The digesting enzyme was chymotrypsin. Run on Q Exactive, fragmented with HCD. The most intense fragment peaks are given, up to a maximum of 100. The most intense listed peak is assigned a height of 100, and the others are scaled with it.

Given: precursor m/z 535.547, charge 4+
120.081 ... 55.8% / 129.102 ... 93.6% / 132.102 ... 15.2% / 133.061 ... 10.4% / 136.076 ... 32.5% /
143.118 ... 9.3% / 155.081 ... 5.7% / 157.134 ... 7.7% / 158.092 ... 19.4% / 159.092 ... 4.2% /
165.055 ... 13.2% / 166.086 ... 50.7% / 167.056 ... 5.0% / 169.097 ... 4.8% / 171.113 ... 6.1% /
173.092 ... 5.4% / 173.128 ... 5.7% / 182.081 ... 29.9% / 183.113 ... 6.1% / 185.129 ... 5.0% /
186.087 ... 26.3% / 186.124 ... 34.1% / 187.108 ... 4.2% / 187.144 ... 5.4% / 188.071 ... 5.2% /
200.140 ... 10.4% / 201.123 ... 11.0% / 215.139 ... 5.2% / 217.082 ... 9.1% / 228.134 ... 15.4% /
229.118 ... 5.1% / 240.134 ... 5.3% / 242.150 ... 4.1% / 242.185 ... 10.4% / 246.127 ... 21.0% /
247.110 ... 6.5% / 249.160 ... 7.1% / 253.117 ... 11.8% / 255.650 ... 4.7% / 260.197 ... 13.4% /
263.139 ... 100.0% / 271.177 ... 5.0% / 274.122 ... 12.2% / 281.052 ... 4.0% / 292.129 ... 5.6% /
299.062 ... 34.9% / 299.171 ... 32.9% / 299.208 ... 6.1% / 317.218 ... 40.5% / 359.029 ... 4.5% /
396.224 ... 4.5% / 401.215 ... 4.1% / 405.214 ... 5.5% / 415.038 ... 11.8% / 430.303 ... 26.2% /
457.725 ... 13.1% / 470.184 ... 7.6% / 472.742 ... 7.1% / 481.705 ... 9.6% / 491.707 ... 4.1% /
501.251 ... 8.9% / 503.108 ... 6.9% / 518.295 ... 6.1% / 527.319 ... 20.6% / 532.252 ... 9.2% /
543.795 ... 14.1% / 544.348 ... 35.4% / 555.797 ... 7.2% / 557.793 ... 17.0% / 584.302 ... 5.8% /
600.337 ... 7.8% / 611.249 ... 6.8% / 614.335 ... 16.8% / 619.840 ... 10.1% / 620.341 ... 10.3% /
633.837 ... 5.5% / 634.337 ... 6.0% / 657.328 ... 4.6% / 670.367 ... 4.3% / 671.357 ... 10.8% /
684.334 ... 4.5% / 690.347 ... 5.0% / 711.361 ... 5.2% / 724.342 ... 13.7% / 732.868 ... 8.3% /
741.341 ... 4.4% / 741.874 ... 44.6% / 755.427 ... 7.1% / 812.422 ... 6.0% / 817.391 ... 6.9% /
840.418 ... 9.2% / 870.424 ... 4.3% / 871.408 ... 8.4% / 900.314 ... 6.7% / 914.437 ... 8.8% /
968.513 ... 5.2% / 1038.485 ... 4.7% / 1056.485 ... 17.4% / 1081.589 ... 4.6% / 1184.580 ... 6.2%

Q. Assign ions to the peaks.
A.
* 132.102 = y(1)
* 260.197 = y(2)
* 317.218 = y(3)
* 430.303 = y(4)
* 544.348 = y(5)
* 614.335 = y(17)+++
* 186.087 = b(2)
* 299.171 = b(3)
* 555.797 = b(10)++
* 584.302 = b(11)++
* 633.837 = b(12)++
* 741.874 = b(14)++
* 242.185 = y(2)-H2O
* 299.208 = y(3)-H2O
* 527.319 = y(5)-NH3
* 755.427 = y(7)-NH3
* 732.868 = b(14)-H2O++
* 158.092 = a(2)
* 271.177 = a(3)
* 634.337 = b(12)++ M+1

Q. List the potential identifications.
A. NALKPEKDVDGVTDINLGKL 0.99

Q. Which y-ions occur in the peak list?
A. y1, y2, y3, y4, y5 and y17.

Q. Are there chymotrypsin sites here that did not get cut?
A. 2; cleavage was missed after L3 and L17.

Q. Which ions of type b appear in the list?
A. b2, b3, b10, b11, b12 and b14.

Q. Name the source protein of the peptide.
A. Monofunctional C1-tetrahydrofolate synthase, mitochondrial (MTHFD1L, Q6UB35), residues 171 to 190.